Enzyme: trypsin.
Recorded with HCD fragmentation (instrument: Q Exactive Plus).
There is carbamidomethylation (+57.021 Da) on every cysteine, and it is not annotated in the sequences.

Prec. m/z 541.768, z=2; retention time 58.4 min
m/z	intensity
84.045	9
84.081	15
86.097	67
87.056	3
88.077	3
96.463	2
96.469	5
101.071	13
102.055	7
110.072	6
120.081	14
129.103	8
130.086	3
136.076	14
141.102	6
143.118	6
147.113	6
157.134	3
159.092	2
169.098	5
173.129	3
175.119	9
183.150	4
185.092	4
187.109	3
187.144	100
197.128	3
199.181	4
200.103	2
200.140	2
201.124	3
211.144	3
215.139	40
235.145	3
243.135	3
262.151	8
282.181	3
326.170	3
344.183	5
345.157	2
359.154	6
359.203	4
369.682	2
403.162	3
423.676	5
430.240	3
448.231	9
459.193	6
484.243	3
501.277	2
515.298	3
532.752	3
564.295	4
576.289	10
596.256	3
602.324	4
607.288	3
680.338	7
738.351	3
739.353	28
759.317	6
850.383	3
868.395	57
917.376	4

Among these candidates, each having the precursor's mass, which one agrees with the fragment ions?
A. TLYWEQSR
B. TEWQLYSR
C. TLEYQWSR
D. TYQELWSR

Option: C; peptide: TLEYQWSR. b and y ions matched to peaks: 4 for A, 2 for B, 8 for C and 3 for D.

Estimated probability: 0.99
Assignments:
mz,ion
175.12,y1
262.15,y2
448.23,y3
576.29,y4
739.35,y5
868.40,y6
215.14,b2
344.18,b3
850.38,y6-H2O
197.13,b2-H2O
326.17,b3-H2O
187.14,a2
243.14,LE internal
84.05,Imm-E-H2O
86.10,Imm-L/I
101.07,Imm-Q
102.06,Imm-E
136.08,Imm-Y
159.09,Imm-W